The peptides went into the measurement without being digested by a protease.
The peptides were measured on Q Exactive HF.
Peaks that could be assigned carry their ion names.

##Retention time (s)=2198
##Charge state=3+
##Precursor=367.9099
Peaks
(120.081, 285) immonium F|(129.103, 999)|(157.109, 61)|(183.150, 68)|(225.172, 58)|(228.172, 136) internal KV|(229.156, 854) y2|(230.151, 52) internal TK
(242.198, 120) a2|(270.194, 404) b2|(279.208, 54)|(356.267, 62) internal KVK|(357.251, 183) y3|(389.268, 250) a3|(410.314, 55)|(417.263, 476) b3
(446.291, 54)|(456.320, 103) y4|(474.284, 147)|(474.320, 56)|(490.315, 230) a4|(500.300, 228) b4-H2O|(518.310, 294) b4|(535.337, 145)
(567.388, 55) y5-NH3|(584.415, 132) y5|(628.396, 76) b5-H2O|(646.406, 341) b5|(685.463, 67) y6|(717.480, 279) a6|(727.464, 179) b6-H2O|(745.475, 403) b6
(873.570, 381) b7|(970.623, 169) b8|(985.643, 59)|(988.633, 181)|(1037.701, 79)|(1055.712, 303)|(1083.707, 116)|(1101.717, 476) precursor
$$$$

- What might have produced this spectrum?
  {"RLFTKVKPL": 0.99}

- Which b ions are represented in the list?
  b2, b3, b4, b5, b6, b7 and b8.

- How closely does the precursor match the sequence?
  The m/z should be 367.9096 in theory, so the error is +0.8 ppm.